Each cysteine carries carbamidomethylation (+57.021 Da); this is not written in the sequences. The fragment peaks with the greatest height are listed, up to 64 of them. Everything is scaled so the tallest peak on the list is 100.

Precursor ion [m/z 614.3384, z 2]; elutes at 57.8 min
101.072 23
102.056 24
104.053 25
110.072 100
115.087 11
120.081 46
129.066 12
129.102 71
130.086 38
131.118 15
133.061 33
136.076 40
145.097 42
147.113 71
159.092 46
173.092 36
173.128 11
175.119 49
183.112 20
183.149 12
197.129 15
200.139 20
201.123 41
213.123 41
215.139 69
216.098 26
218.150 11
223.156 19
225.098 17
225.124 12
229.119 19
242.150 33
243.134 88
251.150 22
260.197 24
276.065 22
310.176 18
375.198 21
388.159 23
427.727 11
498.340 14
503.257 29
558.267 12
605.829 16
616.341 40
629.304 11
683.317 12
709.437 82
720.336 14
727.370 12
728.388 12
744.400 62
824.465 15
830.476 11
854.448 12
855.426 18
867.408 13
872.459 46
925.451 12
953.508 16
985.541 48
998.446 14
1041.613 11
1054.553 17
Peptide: LELQQLQAER - very strong, 99%
Modified residues: none; Molecular formula: C52H90N16O18; Intensity explained: 32%; Bonds covered: 7 of 9; Protein match: Nestin (NES, P48681); Location: 223-232; Organism: Homo sapiens; Neutral mass: 1226.662 Da
Fragment matches: 175.119 = y1 | 375.198 = y3 | 503.257 = y4 | 616.341 = y5 | 744.400 = y6 | 872.459 = y7 | 985.541 = y8 | 243.134 = b2 | 727.370 = y6-NH3 | 854.448 = y7-H2O | 855.426 = y7-NH3 | 427.727 = y7-H2O^2 | 225.124 = b2-H2O | 215.139 = a2 | 605.829 = precursor-NH3^2 | 101.072 = Imm-Q | 102.056 = Imm-E

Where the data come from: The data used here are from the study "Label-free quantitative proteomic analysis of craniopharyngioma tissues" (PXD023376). The sample was prepared from Homo sapiens. Frozen tumor tissue digested with trypsin; label-free nanoLC-MS/MS on Ultimate 3000 RSLC with EASY-Spray C18 50 cm column coupled to Q Exactive Plus, data-dependent top-15 HCD acquisition. The sample: material: tumor tissue; clinical group: adamantinomatous craniopharyngioma. Proteolysis was carried out with trypsin. Tandem mass spectra were obtained on Q Exactive Plus by means of HCD fragmentation.